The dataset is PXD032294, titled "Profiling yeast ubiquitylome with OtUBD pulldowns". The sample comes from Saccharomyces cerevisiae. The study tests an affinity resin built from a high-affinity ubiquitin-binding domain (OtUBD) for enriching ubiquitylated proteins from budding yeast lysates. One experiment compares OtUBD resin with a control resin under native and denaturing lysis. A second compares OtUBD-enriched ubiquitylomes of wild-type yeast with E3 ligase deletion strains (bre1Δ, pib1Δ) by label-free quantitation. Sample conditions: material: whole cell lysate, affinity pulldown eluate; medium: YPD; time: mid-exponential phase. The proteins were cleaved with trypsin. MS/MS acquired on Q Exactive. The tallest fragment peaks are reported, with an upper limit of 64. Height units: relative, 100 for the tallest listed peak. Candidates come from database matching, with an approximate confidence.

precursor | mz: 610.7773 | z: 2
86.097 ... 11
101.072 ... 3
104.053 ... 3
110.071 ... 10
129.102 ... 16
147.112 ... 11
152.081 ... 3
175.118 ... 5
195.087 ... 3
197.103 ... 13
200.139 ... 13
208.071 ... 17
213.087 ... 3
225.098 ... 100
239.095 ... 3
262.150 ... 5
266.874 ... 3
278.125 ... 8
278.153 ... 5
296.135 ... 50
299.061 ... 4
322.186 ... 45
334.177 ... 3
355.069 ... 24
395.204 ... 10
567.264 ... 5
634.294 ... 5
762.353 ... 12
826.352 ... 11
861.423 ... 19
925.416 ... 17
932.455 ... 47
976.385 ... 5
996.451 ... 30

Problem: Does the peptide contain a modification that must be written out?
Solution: Yes; oxidation on M7.

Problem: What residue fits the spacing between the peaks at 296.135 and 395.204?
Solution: Delta = 99.069; match: valine (V) (residue mass 99.068).

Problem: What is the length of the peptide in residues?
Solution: A total of 10 residues.

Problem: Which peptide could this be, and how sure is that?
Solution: SHAVQNM(+15.99)DFR
Match confidence: 0.99

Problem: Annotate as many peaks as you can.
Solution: imm. Q at 101.07, imm. M at 104.05, imm. H at 110.07, y1 at 175.12, a2 at 197.10, b2 at 225.10, b3-H2O at 278.13, b3 at 296.14, y2 at 322.19, b4 at 395.20, y9 2+ at 567.26, y5-CH4SO at 634.29, y6-CH4SO at 762.35, y6 at 826.35, y7-CH4SO at 861.42, y7 at 925.42, y8-CH4SO at 932.46, y8 at 996.45

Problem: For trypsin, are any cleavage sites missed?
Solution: Missed cleavages: none.

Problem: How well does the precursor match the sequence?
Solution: Error in ppm: -0.3 (calculated m/z 610.7775).

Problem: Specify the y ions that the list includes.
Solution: y1, y2, y6, y7, y8 and y9.

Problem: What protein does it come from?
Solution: Cell membrane protein YLR413W (YLR413W, Q06689), residues 477 to 486.